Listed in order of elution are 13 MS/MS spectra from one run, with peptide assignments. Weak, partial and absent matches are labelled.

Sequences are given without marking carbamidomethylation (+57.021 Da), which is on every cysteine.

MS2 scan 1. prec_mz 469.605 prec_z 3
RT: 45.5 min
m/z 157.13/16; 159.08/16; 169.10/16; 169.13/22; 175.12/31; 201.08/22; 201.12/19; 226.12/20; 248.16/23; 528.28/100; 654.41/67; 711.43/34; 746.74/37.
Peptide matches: {"KGAAAEPAGPPVITK": 0.90}
Fragment assignments:
m/z 157.13/16 <unassigned>; 159.08/16 <unassigned>; 169.10/16 <b2-17>; 169.13/22 <unassigned>; 175.12/31 <unassigned>; 201.08/22 <unassigned>; 201.12/19 <unassigned>; 226.12/20 <internal-PAG>; 248.16/23 <y2>; 528.28/100 <b6>; 654.41/67 <y6>; 711.43/34 <y7>; 746.74/37 <unassigned>.

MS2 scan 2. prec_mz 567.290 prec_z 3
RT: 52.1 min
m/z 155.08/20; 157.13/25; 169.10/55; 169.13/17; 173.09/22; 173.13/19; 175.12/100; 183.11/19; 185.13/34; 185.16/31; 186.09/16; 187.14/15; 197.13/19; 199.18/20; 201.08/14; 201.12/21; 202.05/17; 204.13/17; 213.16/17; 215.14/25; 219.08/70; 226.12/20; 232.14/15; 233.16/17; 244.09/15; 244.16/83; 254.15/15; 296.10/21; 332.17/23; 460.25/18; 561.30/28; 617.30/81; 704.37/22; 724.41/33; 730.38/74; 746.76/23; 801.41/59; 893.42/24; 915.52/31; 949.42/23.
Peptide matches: not identified

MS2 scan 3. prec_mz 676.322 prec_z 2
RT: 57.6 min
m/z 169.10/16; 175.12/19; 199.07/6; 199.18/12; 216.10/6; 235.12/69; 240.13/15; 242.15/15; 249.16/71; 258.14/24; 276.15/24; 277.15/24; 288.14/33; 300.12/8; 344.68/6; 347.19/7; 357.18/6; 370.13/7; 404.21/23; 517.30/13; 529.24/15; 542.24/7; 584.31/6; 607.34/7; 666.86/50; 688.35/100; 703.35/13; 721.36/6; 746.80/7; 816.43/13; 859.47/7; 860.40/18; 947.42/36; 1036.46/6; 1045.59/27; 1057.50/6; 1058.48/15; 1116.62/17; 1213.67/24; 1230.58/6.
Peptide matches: {"YLQSGDPSDLEK": 0.85, "none of these": 0.15}
Fragment assignments:
m/z 169.10/16 <unassigned>; 175.12/19 <unassigned>; 199.07/6 <unassigned>; 199.18/12 <unassigned>; 216.10/6 <internal-QS>; 235.12/69 <unassigned>; 240.13/15 <unassigned>; 242.15/15 <internal-LQ>; 249.16/71 <a2>; 258.14/24 <y2-18>; 276.15/24 <y2>; 277.15/24 <b2>; 288.14/33 <unassigned>; 300.12/8 <internal-DPS>; 344.68/6 <y6^2>; 347.19/7 <unassigned>; 357.18/6 <unassigned>; 370.13/7 <unassigned>; 404.21/23 <unassigned>; 517.30/13 <unassigned>; 529.24/15 <y10-18^2>; 542.24/7 <unassigned>; 584.31/6 <unassigned>; 607.34/7 <unassigned>; 666.86/50 <unassigned>; 688.35/100 <y6>; 703.35/13 <unassigned>; 721.36/6 <unassigned>; 746.80/7 <unassigned>; 816.43/13 <unassigned>; 859.47/7 <unassigned>; 860.40/18 <y8>; 947.42/36 <y9>; 1036.46/6 <unassigned>; 1045.59/27 <unassigned>; 1057.50/6 <unassigned>; 1058.48/15 <b10-18>; 1116.62/17 <unassigned>; 1213.67/24 <unassigned>; 1230.58/6 <unassigned>.
Probable co-eluting peptide: HPASTVQILGAEK (2+), giving b2 235.12, y3 347.19, y4 404.21, y5 517.30, b7 721.36, y10 1045.59, y11 1116.62, y12 1213.67

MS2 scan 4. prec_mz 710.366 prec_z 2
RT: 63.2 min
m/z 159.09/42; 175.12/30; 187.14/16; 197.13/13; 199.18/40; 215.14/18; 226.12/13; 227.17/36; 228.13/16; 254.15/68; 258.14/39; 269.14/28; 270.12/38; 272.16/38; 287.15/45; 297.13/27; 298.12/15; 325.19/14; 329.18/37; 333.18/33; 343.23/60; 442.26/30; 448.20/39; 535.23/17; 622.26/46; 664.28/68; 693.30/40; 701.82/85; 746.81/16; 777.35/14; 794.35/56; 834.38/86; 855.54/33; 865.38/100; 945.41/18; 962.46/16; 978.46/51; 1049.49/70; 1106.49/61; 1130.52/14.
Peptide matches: unknown

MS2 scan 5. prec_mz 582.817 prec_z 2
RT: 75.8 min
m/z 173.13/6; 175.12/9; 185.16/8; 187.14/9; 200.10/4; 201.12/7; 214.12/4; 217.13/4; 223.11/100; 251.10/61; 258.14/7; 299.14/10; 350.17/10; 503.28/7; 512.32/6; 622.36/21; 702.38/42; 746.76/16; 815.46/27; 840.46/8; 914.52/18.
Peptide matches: {"SYVLAQNIEK": 0.85, "none of these": 0.15}
Fragment assignments:
m/z 173.13/6 <unassigned>; 175.12/9 <unassigned>; 185.16/8 <unassigned>; 187.14/9 <unassigned>; 200.10/4 <internal-AQ>; 201.12/7 <unassigned>; 214.12/4 <unassigned>; 217.13/4 <unassigned>; 223.11/100 <a2>; 251.10/61 <b2>; 258.14/7 <y2-18>; 299.14/10 <unassigned>; 350.17/10 <b3>; 503.28/7 <y4>; 512.32/6 <unassigned>; 622.36/21 <unassigned>; 702.38/42 <y6>; 746.76/16 <unassigned>; 815.46/27 <y7>; 840.46/8 <unassigned>; 914.52/18 <y8>.

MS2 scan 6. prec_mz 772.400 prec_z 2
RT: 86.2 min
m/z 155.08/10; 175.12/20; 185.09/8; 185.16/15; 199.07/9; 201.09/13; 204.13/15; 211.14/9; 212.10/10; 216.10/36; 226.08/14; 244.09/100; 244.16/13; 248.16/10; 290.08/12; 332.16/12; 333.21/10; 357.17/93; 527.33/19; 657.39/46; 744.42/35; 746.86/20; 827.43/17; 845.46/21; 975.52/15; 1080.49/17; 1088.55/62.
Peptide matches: {"NELVNETSPNLSVK": 0.98}
Fragment assignments:
m/z 155.08/10 <unassigned>; 175.12/20 <unassigned>; 185.09/8 <internal-SP>; 185.16/15 <unassigned>; 199.07/9 <unassigned>; 201.09/13 <unassigned>; 204.13/15 <unassigned>; 211.14/9 <unassigned>; 212.10/10 <internal-PN>; 216.10/36 <a2>; 226.08/14 <b2-18>; 244.09/100 <b2>; 244.16/13 <unassigned>; 248.16/10 <unassigned>; 290.08/12 <unassigned>; 332.16/12 <unassigned>; 333.21/10 <y3>; 357.17/93 <b3>; 527.33/19 <unassigned>; 657.39/46 <y6>; 744.42/35 <y7>; 746.86/20 <unassigned>; 827.43/17 <unassigned>; 845.46/21 <y8>; 975.52/15 <unassigned>; 1080.49/17 <b10-18>; 1088.55/62 <y10>.

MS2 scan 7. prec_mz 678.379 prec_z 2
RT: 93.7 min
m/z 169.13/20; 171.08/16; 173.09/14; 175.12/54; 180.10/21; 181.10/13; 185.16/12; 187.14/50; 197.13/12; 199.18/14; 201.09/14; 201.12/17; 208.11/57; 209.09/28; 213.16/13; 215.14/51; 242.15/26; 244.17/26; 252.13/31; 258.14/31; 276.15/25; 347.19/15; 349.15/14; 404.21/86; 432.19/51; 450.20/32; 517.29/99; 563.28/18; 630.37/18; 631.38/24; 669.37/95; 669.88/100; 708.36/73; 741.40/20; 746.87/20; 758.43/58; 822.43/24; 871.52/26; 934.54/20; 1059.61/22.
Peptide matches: {"QPASTIQILGAEK": 0.99}
Fragment assignments:
m/z 169.13/20 <unassigned>; 171.08/16 <unassigned>; 173.09/14 <internal-AE-28>; 175.12/54 <unassigned>; 180.10/21 <unassigned>; 181.10/13 <unassigned>; 185.16/12 <unassigned>; 187.14/50 <internal-TI-28>; 197.13/12 <internal-TI-18>; 199.18/14 <unassigned>; 201.09/14 <internal-AE>; 201.12/17 <unassigned>; 208.11/57 <b2-18>; 209.09/28 <b2-17>; 213.16/13 <unassigned>; 215.14/51 <internal-TI>; 242.15/26 <internal-IQ>; 244.17/26 <unassigned>; 252.13/31 <unassigned>; 258.14/31 <y2-18>; 276.15/25 <y2>; 347.19/15 <y3>; 349.15/14 <unassigned>; 404.21/86 <y4>; 432.19/51 <unassigned>; 450.20/32 <unassigned>; 517.29/99 <y5>; 563.28/18 <unassigned>; 630.37/18 <y6>; 631.38/24 <unassigned>; 669.37/95 <p-18^2>; 669.88/100 <unassigned>; 708.36/73 <b7-18>; 741.40/20 <y7-17>; 746.87/20 <unassigned>; 758.43/58 <y7>; 822.43/24 <b8-17>; 871.52/26 <y8>; 934.54/20 <b9-18>; 1059.61/22 <y10>.

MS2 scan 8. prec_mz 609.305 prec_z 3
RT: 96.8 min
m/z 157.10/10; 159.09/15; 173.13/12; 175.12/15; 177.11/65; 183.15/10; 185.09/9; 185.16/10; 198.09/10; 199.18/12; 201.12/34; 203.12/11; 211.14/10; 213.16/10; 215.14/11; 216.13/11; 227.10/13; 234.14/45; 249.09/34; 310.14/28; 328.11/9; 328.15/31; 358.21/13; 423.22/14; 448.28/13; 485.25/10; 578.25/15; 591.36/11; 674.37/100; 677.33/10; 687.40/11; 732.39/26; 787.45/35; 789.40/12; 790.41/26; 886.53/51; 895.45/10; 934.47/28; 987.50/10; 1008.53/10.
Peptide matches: unknown

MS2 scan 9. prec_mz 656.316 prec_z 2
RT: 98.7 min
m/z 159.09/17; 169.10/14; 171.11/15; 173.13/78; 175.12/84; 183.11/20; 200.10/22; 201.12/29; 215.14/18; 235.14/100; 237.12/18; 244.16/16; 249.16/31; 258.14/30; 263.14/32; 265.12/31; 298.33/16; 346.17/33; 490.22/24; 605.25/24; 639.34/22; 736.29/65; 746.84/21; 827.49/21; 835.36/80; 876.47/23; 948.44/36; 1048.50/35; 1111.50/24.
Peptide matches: {"VTYLVMDEADR": 0.99}
Fragment assignments:
m/z 159.09/17 <unassigned>; 169.10/14 <unassigned>; 171.11/15 <unassigned>; 173.13/78 <a2>; 175.12/84 <y1>; 183.11/20 <b2-18>; 200.10/22 <unassigned>; 201.12/29 <b2>; 215.14/18 <unassigned>; 235.14/100 <unassigned>; 237.12/18 <internal-TY-28>; 244.16/16 <unassigned>; 249.16/31 <unassigned>; 258.14/30 <unassigned>; 263.14/32 <unassigned>; 265.12/31 <internal-TY>; 298.33/16 <unassigned>; 346.17/33 <b3-18>; 490.22/24 <y4>; 605.25/24 <y5>; 639.34/22 <unassigned>; 736.29/65 <y6>; 746.84/21 <unassigned>; 827.49/21 <unassigned>; 835.36/80 <y7>; 876.47/23 <unassigned>; 948.44/36 <y8>; 1048.50/35 <unassigned>; 1111.50/24 <y9>.

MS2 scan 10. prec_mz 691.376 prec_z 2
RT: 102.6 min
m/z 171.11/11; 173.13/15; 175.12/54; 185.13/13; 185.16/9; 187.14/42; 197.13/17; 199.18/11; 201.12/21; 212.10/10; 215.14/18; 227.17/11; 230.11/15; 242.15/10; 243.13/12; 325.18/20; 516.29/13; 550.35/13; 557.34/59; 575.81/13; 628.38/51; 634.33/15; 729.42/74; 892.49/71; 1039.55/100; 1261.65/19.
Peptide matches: {"ITQFYTAPTAIR": 0.99}
Fragment assignments:
m/z 171.11/11 <unassigned>; 173.13/15 <unassigned>; 175.12/54 <y1>; 185.13/13 <internal-AI>; 185.16/9 <unassigned>; 187.14/42 <a2>; 197.13/17 <b2-18>; 199.18/11 <unassigned>; 201.12/21 <unassigned>; 212.10/10 <internal-TQ-18>; 215.14/18 <b2>; 227.17/11 <unassigned>; 230.11/15 <internal-TQ>; 242.15/10 <unassigned>; 243.13/12 <unassigned>; 325.18/20 <b3-18>; 516.29/13 <unassigned>; 550.35/13 <unassigned>; 557.34/59 <y5>; 575.81/13 <unassigned>; 628.38/51 <y6>; 634.33/15 <unassigned>; 729.42/74 <y7>; 892.49/71 <y8>; 1039.55/100 <y9>; 1261.65/19 <unassigned>.

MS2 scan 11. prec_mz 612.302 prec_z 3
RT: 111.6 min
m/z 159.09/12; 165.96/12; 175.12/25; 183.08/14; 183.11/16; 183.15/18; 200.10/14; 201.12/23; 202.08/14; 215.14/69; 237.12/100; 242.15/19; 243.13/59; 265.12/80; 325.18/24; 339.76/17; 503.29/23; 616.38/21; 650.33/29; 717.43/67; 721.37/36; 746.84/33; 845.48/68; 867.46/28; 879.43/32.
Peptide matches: not identified

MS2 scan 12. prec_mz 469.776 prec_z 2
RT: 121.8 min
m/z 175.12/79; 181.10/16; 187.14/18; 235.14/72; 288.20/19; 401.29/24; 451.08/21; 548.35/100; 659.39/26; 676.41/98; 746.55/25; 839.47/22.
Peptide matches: {"VYQFLLR": 0.98}
Fragment assignments:
m/z 175.12/79 <y1>; 181.10/16 <unassigned>; 187.14/18 <unassigned>; 235.14/72 <a2>; 288.20/19 <y2>; 401.29/24 <y3>; 451.08/21 <unassigned>; 548.35/100 <y4>; 659.39/26 <y5-17>; 676.41/98 <y5>; 746.55/25 <unassigned>; 839.47/22 <y6>.

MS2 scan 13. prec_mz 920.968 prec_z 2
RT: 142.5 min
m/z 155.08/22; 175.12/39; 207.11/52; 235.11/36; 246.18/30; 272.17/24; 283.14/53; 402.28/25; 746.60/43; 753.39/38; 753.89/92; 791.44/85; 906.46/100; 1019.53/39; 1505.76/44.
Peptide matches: {"AYTPGQGFIDGGGFQVVK": 0.90}
Fragment assignments:
m/z 155.08/22 <internal-PG>; 175.12/39 <unassigned>; 207.11/52 <a2>; 235.11/36 <b2>; 246.18/30 <y2>; 272.17/24 <unassigned>; 283.14/53 <internal-PGQ>; 402.28/25 <unassigned>; 746.60/43 <unassigned>; 753.39/38 <y15^2>; 753.89/92 <unassigned>; 791.44/85 <y8>; 906.46/100 <y9>; 1019.53/39 <y10>; 1505.76/44 <y15>.

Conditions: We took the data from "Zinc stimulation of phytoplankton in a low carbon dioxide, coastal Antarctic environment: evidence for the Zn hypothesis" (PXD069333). Sample details: organism: marine phytoplankton community (marine metagenome); material: seawater particulate biomass on GFF filter; setting: coastal Antarctic surface ocean, shipboard incubation. Proteins were digested with trypsin. The spectra were recorded on Orbitrap Fusion.